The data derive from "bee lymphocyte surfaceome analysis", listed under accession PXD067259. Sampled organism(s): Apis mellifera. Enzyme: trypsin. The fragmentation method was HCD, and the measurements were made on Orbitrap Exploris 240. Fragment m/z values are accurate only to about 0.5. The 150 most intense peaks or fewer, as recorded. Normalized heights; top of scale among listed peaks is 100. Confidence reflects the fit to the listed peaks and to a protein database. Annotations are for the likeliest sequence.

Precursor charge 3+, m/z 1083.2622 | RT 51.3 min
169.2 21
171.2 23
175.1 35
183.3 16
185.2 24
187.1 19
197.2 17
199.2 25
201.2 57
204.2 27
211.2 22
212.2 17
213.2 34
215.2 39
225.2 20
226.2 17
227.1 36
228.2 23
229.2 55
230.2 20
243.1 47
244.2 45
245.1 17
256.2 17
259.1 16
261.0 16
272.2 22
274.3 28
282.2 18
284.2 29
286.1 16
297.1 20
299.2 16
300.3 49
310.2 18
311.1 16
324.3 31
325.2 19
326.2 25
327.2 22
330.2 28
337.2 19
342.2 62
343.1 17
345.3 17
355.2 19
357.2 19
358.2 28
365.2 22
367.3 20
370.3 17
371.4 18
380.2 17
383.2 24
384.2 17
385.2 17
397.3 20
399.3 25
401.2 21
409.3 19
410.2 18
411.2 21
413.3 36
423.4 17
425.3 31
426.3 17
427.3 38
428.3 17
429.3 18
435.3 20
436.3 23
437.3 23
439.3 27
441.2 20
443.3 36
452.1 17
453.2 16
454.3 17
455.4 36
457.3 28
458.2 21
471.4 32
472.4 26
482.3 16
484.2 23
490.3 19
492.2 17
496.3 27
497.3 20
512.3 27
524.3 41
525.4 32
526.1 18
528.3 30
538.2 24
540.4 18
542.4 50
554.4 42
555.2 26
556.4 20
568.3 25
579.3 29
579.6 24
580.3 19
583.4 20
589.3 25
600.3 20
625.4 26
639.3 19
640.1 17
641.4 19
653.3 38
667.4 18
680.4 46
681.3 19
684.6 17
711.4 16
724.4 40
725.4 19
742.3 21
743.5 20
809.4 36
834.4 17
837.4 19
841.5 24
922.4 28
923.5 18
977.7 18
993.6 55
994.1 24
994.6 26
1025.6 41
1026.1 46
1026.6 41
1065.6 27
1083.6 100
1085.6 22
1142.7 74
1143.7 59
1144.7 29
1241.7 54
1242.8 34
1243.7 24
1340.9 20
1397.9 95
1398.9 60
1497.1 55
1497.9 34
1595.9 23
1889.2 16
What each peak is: y1 at 175.1, a2 at 215.2, b2-H2O at 225.2, b2 at 243.1, b3-H2O at 324.3, b3 at 342.2, y3 at 345.3, b4 at 471.4, y4 at 482.3, b5 at 542.4, y5 at 579.3, b6 at 641.4, y6 at 680.4, y6 iso1 at 681.3, b7-H2O at 724.4, b7-H2O iso1 at 725.4, y7 at 809.4, y8 at 922.4, y8 iso1 at 923.5, y19^2+ at 1025.6, y9 at 1085.6, y10 at 1142.7, y10 iso1 at 1143.7, y11 at 1241.7, y11 iso1 at 1242.8, y12 at 1340.9, y13 at 1397.9, y13 iso1 at 1398.9, y14 at 1497.1, y14 iso1 at 1497.9, y15 at 1595.9
First choice: EIVEAVTILETPPM[+15.9949]IVVGVVGYIETPHGLR
How sure: 99%
PTMs: oxidation on M14 | Formula: C148H243N35O44S | Calculated monoisotopic mass: 3246.7574 Da | Mass error: +2.3 ppm | Explained intensity: 29% | Backbone bonds with an ion: 20 of 29 | From protein: 60S ribosomal protein L3 (LOC552445, A0A7M7TG21) | Residues: 71-100 | Measured neutral mass: 3246.765 Da